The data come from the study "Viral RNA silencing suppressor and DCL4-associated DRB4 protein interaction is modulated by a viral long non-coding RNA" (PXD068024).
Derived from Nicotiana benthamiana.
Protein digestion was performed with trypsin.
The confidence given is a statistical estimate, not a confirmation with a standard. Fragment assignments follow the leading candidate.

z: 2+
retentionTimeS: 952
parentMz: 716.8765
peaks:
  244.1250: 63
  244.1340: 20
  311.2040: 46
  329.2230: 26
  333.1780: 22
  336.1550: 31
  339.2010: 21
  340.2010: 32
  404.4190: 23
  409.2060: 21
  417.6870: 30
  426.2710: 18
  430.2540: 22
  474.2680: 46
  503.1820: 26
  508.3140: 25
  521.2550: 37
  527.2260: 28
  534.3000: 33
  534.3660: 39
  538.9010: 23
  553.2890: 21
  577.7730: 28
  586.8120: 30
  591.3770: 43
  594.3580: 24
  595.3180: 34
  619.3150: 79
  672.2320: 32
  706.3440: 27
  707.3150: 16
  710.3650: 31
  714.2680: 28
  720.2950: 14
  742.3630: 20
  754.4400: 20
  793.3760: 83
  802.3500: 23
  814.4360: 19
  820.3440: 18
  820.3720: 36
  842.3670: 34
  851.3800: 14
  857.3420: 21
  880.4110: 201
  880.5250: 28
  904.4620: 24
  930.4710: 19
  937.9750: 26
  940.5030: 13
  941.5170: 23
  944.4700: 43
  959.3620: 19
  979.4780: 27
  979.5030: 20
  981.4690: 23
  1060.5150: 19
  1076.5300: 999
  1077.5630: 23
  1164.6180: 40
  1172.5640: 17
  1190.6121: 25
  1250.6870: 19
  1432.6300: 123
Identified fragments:
ion	m/z
y6	619.3150
y7	706.3440
y8	793.3760
y9	880.4110
y10	979.4780
y11	1076.5300
y12^2	595.3180
b3	244.1250
b9	814.4360
b4-H2O	339.2010
What it could be:
1. GVSLPVSSSSAQASR [0.99]
Modified residues: none
Calculated monoisotopic mass: 1431.7318 Da
Error: +4.7 ppm
Matched intensity: 51%
Bond coverage: 7 of 14